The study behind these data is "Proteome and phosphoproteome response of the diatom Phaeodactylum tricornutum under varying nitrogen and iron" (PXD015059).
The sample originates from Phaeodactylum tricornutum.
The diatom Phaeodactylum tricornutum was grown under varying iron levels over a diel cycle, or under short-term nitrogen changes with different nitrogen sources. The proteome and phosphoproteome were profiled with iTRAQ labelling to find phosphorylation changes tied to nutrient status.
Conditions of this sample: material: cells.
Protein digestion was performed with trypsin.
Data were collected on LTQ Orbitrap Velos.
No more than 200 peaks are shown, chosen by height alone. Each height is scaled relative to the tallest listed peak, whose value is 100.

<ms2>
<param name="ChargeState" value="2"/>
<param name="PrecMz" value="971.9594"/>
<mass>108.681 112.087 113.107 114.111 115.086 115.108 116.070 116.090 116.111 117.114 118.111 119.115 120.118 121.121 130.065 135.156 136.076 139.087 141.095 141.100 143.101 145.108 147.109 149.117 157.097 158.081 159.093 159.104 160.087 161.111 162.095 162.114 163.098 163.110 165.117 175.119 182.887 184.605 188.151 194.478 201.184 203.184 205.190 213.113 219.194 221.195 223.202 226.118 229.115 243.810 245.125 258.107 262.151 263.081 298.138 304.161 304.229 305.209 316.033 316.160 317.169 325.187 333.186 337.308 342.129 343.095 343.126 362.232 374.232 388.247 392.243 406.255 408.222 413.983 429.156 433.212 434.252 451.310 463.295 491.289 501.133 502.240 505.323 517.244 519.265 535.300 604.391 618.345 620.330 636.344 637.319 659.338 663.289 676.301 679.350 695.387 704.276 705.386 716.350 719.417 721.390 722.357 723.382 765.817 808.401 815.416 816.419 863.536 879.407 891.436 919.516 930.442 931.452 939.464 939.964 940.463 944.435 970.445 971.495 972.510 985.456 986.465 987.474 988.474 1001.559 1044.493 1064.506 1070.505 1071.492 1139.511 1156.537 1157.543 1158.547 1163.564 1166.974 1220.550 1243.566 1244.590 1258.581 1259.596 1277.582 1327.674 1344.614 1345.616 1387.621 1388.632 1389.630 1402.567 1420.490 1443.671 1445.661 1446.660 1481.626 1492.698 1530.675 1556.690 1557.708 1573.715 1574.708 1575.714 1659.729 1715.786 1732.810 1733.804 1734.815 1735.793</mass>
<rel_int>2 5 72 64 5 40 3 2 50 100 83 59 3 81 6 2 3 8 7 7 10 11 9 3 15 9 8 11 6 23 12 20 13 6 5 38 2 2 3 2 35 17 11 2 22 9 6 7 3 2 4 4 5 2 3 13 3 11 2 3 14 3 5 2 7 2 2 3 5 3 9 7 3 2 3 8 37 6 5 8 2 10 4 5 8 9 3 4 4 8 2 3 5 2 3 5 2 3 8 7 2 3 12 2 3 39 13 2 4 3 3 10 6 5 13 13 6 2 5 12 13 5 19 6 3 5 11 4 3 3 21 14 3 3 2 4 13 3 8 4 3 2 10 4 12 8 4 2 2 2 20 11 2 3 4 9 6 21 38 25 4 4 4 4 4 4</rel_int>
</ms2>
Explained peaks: 175.119: y1 +R | 262.151: y2 +S | 333.186: y3 +A | 519.265: y4 +W | 879.407: y8 | 1220.550: y11 +PED | 434.252: b1 +(itraq8)-E | 535.300: b2 +T | 636.344: b3 +T | 723.382: b4 +S | 1064.506: b7 +PED | 1163.564: b8 +V | 245.125: y2-NH3 | 316.160: y3-NH3 | 502.240: y4-NH3 | 815.416: y8-CH4SO | 930.442: y9-CH4SO | 1156.537: y11-CH4SO | 1243.566: y12-CH4SO | 1344.614: y13-CH4SO | 1445.661: y14-CH4SO | 618.345: b3-H2O | 406.255: a1 | 695.387: a4 | 112.087: R-NH3 immonium | 159.093: W immonium | 305.209: tag ion | 113.107: reporter | 114.111: reporter | 115.108: reporter | 116.111: reporter | 117.114: reporter | 118.111: reporter | 119.115: reporter | 120.118: reporter | 121.121: reporter | 816.419: y8-CH4SO isotope | 931.452: y9-CH4SO isotope | 1157.543: y11-CH4SO isotope | 1158.547: y11-CH4SO 2nd isotope | 1345.616: y13-CH4SO isotope | 1446.660: y14-CH4SO isotope
Putative peptide: (itraq8)-ETTSPEDVGGM(ox)WASR
Estimated probability: 0.99
Mods: an iTRAQ 8-plex tag on the N-terminus and oxidation on M11
Error: -0.1 ppm
Backbone bonds with an ion: 10 of 14
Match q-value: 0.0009
Protein match: pyruvate, phosphate dikinase (PTTT1_LOCUS15500, A0A8J9X186)
Residues: 320-334
Organism: Phaeodactylum tricornutum